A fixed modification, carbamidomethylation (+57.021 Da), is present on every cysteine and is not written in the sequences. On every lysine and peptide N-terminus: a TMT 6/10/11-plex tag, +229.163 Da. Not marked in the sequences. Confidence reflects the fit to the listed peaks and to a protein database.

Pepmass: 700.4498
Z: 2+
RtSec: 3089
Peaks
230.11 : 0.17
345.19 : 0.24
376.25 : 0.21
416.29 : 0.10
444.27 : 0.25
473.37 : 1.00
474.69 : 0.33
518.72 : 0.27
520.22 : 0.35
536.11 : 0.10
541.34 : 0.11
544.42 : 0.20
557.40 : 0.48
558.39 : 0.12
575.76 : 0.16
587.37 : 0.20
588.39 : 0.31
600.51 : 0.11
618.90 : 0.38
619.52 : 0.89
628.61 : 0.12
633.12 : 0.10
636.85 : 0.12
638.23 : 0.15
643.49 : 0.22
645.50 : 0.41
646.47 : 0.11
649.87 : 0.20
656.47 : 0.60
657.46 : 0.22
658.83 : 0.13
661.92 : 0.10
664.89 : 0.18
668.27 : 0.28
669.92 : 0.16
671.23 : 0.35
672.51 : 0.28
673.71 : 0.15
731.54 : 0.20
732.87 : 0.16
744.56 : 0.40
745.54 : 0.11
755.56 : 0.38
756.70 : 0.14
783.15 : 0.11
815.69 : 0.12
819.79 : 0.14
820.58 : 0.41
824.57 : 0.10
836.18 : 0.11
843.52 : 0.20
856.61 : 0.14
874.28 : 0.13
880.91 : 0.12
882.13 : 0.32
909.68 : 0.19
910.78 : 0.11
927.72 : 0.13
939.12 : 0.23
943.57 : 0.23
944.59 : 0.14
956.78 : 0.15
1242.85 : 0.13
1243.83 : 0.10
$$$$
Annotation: y1 376.25; y2 473.37; y3 544.42; y4 645.50; y5 744.56; y6 843.52; y7 956.78; b1 345.19; b2 444.27; b3 557.40; b4 656.47; b5 755.56; b6 856.61; b7 927.72; b7-H2O 909.68; a2 416.29; b3 13C 558.39; y4 13C 646.47; b4 13C 657.46; y5 13C 745.54; b5 13C 756.70; b7-H2O 13C 910.78
Possible identities:
  DVLVVTAPK, probability 0.99
Formula: C59[13C]8H116N12[15N]2O17
Precursor mass error: -0.1 ppm
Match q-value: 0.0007
Measured neutral mass: 1398.885 Da

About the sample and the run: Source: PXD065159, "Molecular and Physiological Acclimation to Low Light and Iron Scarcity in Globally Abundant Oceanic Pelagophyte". Biological source: Pelagomonas calceolata. Sample details: strain: CCMP1756; material: cells; medium: Aquil synthetic seawater; mixed conditions: iron replete, deplete and resupply at high and low light, day and night, plus pooled reference; fraction: 3. The protease used was trypsin. Instrument: LTQ Orbitrap Velos, CID. Fragment masses are of low resolution, good to about 0.5 m/z.